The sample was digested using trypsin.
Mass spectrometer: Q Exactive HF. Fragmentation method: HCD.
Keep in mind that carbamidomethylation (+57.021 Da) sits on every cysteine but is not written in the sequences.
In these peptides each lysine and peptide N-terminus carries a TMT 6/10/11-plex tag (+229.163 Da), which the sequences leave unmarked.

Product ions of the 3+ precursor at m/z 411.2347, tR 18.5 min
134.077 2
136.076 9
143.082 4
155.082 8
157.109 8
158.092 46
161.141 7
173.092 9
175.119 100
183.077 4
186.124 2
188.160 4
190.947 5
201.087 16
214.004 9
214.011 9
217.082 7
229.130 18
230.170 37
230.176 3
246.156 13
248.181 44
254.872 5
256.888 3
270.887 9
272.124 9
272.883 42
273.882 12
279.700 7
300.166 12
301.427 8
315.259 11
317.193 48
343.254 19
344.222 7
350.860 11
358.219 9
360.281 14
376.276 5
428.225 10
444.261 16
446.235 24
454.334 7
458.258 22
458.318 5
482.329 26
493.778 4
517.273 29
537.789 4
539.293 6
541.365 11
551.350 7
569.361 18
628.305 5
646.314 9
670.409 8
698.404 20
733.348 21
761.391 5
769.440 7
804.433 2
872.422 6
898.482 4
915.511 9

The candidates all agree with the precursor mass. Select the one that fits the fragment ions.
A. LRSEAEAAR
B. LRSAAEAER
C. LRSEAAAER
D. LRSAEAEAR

Select A (LRSEAEAAR).

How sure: 0.90
Fragment assignments: internal AA at 143.082, y1-H2O+ at 157.109, y1-NH3+ at 158.092, internal EA-CO at 173.092, y1+ at 175.119, internal EA-H2O at 183.077, internal EA at 201.087, internal SE at 217.082, y2-NH3+ at 229.130, cleaved tag at 230.170, y2+ at 246.156, internal AEA at 272.124, y3-NH3+ at 300.166, a1+ at 315.259, y3+ at 317.193, b1+ at 343.254, b4++ at 358.219, y4-H2O+ at 428.225, y4+ at 446.235, b6++ at 458.258, b2-NH3+ at 482.329, b7++ at 493.778, y5+ at 517.273, b3-NH3+ at 569.361, y6-H2O+ at 628.305, y6+ at 646.314, b4-NH3+ at 698.404, y7+ at 733.348, b5-NH3+ at 769.440, y8-NH3+ at 872.422, b6-NH3+ at 898.482, b6+ at 915.511